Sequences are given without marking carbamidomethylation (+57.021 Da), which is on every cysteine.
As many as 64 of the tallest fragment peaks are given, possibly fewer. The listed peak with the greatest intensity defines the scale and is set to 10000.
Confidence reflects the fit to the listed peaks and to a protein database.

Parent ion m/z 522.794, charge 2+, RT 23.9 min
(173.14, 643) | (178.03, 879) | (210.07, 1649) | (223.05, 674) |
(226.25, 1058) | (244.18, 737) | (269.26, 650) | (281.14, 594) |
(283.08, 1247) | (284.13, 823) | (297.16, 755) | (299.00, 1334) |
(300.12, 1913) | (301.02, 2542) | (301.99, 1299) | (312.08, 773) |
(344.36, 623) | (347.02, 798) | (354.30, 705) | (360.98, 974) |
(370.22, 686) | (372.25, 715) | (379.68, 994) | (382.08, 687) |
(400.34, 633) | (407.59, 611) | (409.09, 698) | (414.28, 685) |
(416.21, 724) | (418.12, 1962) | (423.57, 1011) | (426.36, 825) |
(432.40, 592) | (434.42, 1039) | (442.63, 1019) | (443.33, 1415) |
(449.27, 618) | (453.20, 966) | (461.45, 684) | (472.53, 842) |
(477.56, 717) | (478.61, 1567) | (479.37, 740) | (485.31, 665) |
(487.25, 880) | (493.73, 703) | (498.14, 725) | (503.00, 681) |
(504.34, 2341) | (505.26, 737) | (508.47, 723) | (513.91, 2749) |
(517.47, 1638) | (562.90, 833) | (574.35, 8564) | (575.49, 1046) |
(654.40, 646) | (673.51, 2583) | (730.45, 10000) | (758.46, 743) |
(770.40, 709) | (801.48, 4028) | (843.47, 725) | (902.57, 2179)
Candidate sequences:
1) AATAGVGGSVVR 99%
Modifications: none | Theoretical neutral mass: 1043.5724 Da | Explained intensity: 48% | Backbone bonds with an ion: 7 of 11 | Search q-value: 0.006 | Observed mass: 1043.573 Da | Stretches of unproven order: G8-R12
Assignments: y8 (730.45); y6 (574.35); y9 (801.48); precursor-H2O++ (513.91); y7 (673.51); y10 (902.57); y5 (517.47); y4-NH3 or a6 (443.33); b3-H2O (226.25); y6 isotope (575.49); b6-H2O (453.20); y11++ (487.25); b4-H2O (297.16); b3 (244.18); b5 (372.25); b5-H2O (354.30); b9-H2O (654.40)

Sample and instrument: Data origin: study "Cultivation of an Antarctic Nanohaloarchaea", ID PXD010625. Sample details: run type: fraction series; organism: Candidatus Nanohaloarchaeum antarcticus with Halorubrum lacusprofundi (enrichment co-culture); material: cells (whole cell protein extract); extract: SDS-PAGE gel slice, in-gel trypsin digest; fraction: gel slice above 315 kDa. Digestion of the proteins employed trypsin. Measured on Orbitrap Fusion Lumos. The fragment scans are low resolution (about ±0.5 m/z).